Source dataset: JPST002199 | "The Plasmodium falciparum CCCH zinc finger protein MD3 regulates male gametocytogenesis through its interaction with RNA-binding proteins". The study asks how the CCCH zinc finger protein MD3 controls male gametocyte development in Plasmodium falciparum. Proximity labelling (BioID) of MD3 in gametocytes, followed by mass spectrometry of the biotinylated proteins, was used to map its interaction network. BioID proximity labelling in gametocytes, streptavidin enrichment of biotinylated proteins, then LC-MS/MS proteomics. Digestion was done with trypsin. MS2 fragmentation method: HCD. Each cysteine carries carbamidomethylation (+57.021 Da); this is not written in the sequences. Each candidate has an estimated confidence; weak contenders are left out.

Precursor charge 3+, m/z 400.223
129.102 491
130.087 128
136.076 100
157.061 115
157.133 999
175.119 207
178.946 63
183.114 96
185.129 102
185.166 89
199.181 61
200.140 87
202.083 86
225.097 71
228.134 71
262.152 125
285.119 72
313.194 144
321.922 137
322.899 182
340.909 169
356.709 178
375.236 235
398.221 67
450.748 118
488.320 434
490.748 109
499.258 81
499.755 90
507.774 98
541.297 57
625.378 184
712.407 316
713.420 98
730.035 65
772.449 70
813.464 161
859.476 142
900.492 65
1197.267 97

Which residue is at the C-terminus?
Arginine, R.

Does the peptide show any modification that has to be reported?
The answer is no.

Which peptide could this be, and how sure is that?
  AINSTSHIISR (0.99)

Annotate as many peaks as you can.
157.13: a2, 488.32: y4, 712.41: y6, 375.24: y3, 175.12: y1, 625.38: y5, 356.71: y6++, 813.46: y7, 313.19: y5++, 262.15: y2, 450.75: y8++, 185.13: b2, 507.77: y9++, 499.76: y9-NH3++ isotope, 200.14: internal IN-CO, 202.08: internal NS, 499.26: y9-NH3++, 225.10: internal SH, 228.13: internal IN, 900.49: y8

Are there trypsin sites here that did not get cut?
Zero missed sites.

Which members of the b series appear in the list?
b2.